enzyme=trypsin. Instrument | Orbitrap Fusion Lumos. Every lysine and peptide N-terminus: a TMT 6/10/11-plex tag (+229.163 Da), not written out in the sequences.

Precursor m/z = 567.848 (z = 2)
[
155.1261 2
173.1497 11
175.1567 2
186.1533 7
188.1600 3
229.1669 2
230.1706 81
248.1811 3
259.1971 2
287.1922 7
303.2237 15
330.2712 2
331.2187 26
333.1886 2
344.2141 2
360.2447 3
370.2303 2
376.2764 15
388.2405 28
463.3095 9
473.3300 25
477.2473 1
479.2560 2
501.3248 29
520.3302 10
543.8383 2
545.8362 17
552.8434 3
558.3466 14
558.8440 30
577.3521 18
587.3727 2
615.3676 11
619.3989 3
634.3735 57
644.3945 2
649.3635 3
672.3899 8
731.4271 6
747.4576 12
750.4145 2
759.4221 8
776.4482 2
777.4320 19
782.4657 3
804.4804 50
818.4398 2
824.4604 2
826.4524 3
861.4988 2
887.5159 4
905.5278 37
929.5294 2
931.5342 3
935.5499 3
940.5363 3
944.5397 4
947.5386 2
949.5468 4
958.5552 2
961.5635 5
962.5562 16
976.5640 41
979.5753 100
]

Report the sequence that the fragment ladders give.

Precursor m/z 567.848 at 2+ works out to 1133.681 Da neutral mass.

y-ion ladder, read starting at the C-terminus, from H2O plus a proton (19.018):
y1 376.2764: +357.2586 = K(+229.16)
y2 463.3095: +87.0331 = S
y3 520.3302: +57.0207 = G
y4 577.3521: +57.0219 = G
y5 634.3735: +57.0214 = G
y6 747.4576: +113.0841 = L/I
y7 804.4804: +57.0228 = G
From the final y ion to the whole peptide (MH+): 330.21 = T with the terminal +229.16

b ladder as read from the N-terminus, with a proton (1.007) as the base:
b1 331.2187: +330.2114 = T with the terminal +229.16
b2 388.2405: +57.0218 = G
b3 501.3248: +113.0843 = L/I
b4 558.3466: +57.0218 = G
b5 615.3676: +57.0210 = G
b6 672.3899: +57.0223 = G
b7 759.4221: +87.0322 = S
Gap between the last b ion and the whole peptide (MH+, less water): 357.26 = K(+229.16)

The peptide that matches is TGLGGGSK, with a calculated mass of 1133.681 Da. Caveat: nothing in these steps tells L from I.

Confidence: 99%
Annotation: y1 at 376.2764 | y2 at 463.3095 | y3 at 520.3302 | y4 at 577.3521 | y5 at 634.3735 | y6 at 747.4576 | y7 at 804.4804 | b1 at 331.2187 | b2 at 388.2405 | b3 at 501.3248 | b4 at 558.3466 | b5 at 615.3676 | b6 at 672.3899 | b7 at 759.4221 | b2-18 at 370.2303 | a1 at 303.2237 | a2 at 360.2447 | a3 at 473.3300 | a5 at 587.3727 | a6 at 644.3945 | a7 at 731.4271 | precursor-18^2 at 558.8440 | intact tag at 230.1706